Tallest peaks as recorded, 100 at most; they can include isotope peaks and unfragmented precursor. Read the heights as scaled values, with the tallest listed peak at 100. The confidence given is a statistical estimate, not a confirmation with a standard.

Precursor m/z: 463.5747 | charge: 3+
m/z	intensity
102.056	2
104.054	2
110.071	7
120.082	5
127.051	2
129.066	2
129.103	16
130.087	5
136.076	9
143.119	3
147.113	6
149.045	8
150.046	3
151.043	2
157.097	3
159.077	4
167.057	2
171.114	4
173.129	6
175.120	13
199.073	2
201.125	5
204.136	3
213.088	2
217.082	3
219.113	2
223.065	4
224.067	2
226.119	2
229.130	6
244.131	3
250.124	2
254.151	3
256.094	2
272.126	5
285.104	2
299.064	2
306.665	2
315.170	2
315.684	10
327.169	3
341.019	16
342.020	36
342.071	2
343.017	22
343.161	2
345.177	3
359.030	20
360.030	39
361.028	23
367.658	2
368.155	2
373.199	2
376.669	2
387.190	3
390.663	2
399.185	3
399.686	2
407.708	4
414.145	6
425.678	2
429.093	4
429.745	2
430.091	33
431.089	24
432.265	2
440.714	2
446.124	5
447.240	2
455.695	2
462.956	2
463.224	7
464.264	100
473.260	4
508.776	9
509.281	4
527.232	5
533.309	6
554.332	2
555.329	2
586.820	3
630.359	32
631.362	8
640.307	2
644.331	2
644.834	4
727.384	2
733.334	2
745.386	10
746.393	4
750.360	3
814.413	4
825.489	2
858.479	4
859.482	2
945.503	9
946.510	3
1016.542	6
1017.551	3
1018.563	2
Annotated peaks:
- y1, 175.12
- y3, 432.27
- y4, 533.31
- y5, 630.36
- y5^2, 315.68
- y6, 745.39
- y6^2, 373.20
- y7, 858.48
- y7^2, 429.75
- y8, 945.50
- y8^2, 473.26
- y9, 1016.54
- y9^2, 508.78
- y11^2, 586.82
- b2, 217.08
- b7, 644.33
- y6-H2O, 727.38
- b2-H2O, 199.07
- b3-H2O, 256.09
- internal-N[+0.9840]GV, 272.13
- internal-GVAS, 315.17
- internal-N[+0.9840]GVA, 343.16
- internal-ASLD, 387.19
- immonium E, 102.06
- y9^2 iso1, 509.28
- y5 iso1, 631.36
- y6 iso1, 746.39
- y7 iso1, 859.48
- y8 iso1, 946.51
- y9 iso1, 1017.55
- y9 iso2, 1018.56
Rank 1: TN[+0.9840]GVASLDPTKER
Confidence: 0.99
Modified residues: deamidation on N2 | Elemental formula: C57H97N17O23 | Monoisotopic mass: 1387.6943 Da | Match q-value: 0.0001 | Protein's organism: Saccharomyces cerevisiae | Residues the ladder does not order: T1-N2, G3-V4, K11-E12

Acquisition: The biological source of the sample is Saccharomyces cerevisiae. Recorded for this sample: material: mitochondria; genotype: fmp40 deletion; method: Orbitrap Exploris 480, DDA positive mode. Cleavage enzyme: trypsin. MS/MS fragmentation: HCD.